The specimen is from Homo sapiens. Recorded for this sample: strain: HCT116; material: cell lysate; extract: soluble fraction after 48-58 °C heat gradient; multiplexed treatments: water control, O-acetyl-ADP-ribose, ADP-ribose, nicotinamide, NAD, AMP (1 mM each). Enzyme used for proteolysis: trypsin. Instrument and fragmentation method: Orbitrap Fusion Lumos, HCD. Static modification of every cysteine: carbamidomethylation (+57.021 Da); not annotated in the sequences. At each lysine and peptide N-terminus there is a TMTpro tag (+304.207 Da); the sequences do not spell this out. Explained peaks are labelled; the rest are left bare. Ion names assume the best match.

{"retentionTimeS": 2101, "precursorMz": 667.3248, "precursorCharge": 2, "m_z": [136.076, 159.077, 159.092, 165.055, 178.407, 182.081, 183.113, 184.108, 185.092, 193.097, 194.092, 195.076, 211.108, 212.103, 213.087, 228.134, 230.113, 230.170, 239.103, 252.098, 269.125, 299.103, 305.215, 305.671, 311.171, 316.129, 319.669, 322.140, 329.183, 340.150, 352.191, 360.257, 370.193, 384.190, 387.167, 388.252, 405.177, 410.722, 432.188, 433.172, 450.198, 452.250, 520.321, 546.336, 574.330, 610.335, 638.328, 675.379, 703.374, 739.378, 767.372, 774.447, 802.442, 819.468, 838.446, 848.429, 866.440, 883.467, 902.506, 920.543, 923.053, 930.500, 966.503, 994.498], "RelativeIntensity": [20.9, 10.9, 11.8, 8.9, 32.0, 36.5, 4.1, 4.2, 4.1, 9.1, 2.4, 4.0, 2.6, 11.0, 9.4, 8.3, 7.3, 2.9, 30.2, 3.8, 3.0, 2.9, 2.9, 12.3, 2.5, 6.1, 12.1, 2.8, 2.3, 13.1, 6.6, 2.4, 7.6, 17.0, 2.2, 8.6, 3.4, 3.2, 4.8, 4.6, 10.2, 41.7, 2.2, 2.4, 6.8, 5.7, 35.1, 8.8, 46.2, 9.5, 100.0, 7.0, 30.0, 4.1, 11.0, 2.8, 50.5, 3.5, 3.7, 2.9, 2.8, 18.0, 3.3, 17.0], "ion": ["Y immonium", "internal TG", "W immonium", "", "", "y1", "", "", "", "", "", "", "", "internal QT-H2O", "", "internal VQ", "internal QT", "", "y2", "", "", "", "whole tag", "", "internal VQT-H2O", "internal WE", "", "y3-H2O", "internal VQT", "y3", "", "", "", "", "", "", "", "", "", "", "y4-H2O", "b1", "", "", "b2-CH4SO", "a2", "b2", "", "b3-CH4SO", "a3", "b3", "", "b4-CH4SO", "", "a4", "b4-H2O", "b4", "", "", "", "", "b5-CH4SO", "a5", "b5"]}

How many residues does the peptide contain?
8 residues long.

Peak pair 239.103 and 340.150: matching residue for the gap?
A difference of 101.047 is observed; it matches threonine (T), residue mass 101.048.

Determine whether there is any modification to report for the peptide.
Yes, report oxidation on M1.

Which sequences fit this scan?
M(ox)WEVQTGY
Probability correct: 99%